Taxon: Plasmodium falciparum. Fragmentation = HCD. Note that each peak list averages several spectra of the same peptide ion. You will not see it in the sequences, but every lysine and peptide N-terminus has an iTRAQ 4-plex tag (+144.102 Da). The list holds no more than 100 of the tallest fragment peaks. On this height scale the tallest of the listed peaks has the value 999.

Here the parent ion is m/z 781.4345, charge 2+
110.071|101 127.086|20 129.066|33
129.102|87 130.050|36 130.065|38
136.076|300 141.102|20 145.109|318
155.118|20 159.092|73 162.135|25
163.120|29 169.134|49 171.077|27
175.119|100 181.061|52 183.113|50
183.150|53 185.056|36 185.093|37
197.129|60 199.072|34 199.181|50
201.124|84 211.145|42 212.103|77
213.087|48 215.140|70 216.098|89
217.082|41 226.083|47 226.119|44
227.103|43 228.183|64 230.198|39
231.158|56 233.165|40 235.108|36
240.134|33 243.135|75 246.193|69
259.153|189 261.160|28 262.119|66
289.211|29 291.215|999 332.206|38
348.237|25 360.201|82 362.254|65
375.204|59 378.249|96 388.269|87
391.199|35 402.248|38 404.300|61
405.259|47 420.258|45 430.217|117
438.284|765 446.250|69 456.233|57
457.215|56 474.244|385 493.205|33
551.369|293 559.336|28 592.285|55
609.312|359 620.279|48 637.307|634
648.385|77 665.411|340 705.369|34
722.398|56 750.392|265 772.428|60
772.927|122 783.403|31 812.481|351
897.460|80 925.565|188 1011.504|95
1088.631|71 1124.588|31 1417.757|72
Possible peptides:
1. NTNYLFNLFK	confident, 99%
PTMs: only the fixed ones
Formula: C69[13C]6H112N16[15N]2O18
Calculated monoisotopic mass: 1560.8544 Da
Backbone bonds with an ion: 9 of 9
Peak annotations: 291.215 -> y1 | 438.284 -> y2 | 551.369 -> y3 | 665.411 -> y4 | 812.481 -> y5 | 925.565 -> y6 | 1088.631 -> y7 | 259.153 -> b1 | 360.201 -> b2 | 474.244 -> b3 | 637.307 -> b4 | 750.392 -> b5 | 897.460 -> b6 | 1011.504 -> b7 | 1124.588 -> b8 | 648.385 -> y4-NH3 | 456.233 -> b3-H2O | 457.215 -> b3-NH3 | 620.279 -> b4-NH3 | 231.158 -> a1 | 332.206 -> a2 | 446.250 -> a3 | 609.312 -> a4 | 722.398 -> a5 | 772.428 -> precursor-H2O++ | 772.927 -> precursor-NH3++ | 216.098 -> internal-TN | 233.165 -> internal-LF-CO | 261.160 -> internal-LF | 262.119 -> internal-FN | 375.204 -> internal-LFN | 391.199 -> internal-NYL | 136.076 -> immonium Y | 145.109 -> whole tag